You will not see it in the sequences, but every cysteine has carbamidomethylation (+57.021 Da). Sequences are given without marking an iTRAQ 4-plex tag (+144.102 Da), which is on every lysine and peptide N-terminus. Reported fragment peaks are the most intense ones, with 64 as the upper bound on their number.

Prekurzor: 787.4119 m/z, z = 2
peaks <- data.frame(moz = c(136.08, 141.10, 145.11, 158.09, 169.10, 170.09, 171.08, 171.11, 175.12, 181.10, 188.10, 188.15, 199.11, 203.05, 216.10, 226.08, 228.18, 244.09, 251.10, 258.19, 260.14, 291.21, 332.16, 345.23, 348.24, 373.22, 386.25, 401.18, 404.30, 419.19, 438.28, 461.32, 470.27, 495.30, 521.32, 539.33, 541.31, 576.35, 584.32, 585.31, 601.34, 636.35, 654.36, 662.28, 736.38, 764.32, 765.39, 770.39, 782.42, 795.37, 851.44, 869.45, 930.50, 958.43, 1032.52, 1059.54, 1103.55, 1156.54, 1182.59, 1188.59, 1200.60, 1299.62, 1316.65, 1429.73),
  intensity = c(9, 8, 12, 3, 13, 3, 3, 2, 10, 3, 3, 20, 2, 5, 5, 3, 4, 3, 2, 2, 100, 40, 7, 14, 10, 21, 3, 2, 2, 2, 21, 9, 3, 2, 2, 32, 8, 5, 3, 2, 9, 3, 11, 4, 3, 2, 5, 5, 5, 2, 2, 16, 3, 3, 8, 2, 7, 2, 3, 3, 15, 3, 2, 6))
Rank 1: LQEETLDQQLGR, 90%
PTMs: only the fixed ones
Elemental formula: C63[13C]3H112N19[15N]O24
Calculated mass: 1572.8229 Da
Matched intensity: 13%
Bonds covered: 7 of 11
Fragment ions: 175.12: y1 +R; 345.23: y3 +LG; 601.34: y5 +QQ; 930.50: y8 +TLD; 1059.54: y9 +E; 1188.59: y10 +E; 1316.65: y11 +Q; 258.19: b1 +L; 386.25: b2 +Q; 158.09: y1-NH3; 584.32: y5-NH3; 1299.62: y11-NH3; 145.11: intact tag
Probably mixed in: DIPAYSQDTFK [z=2] - 291.21: y1; 373.22: b2; 438.28: y2; 470.27: b3; 539.33: y3; 541.31: b4; 654.36: y4; 782.42: y5; 869.45: y6; 1032.52: y7; 1103.55: y8; 1200.60: y9

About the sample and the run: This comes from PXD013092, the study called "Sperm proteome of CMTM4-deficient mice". The sample comes from Mus musculus. Recorded for this sample: material: sperm; itraq mix: Cmtm4 knockout and wild type. Enzyme: trypsin. Mass spectrometer: Q Exactive.